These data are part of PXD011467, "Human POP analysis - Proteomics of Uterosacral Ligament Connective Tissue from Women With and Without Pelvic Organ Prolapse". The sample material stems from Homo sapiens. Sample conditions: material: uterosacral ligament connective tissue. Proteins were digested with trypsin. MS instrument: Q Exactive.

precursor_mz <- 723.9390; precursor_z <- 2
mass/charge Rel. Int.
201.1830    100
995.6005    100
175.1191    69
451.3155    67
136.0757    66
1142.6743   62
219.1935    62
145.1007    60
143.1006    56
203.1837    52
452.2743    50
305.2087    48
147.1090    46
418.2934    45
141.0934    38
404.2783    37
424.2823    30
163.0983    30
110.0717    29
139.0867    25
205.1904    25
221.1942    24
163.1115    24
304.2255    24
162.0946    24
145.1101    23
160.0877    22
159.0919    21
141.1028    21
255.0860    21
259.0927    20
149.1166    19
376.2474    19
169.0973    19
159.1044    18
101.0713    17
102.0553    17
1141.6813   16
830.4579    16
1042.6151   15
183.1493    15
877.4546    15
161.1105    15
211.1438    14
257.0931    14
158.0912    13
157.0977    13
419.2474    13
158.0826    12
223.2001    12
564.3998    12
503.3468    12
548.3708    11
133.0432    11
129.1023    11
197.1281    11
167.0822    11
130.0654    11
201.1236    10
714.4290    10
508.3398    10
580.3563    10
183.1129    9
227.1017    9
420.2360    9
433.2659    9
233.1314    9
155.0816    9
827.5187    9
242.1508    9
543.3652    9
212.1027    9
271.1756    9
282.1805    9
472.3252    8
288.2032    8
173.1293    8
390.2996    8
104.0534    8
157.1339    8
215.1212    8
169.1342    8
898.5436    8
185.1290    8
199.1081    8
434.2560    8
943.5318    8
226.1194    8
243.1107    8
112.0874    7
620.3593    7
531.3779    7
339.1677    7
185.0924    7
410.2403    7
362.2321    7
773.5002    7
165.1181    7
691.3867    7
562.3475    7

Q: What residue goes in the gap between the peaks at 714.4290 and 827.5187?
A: The distance between the peaks is 113.0897, which fits the residue mass of leucine or isoleucine (L/I), 113.0841.

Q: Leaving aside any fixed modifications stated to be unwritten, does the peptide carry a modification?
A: Yes. To be listed: an iTRAQ 8-plex tag on the N-terminus.

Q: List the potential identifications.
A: (+304.21)-FPAIQNLALR (99%)

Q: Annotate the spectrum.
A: Imm-Q 101.0713 | Imm-R-NH3 112.0874 | y1-NH3 158.0912 | y1 175.1191 | y2-NH3 271.1756 | y2 288.2032 | a1 424.2823 | b1 452.2743 | y4 472.3252 | b3 620.3593 | y6 714.4290 | y7 827.5187 | y8 898.5436 | y9 995.6005 | b8-H2O 1141.6813

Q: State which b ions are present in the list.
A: b1 and b3.

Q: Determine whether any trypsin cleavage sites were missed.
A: No.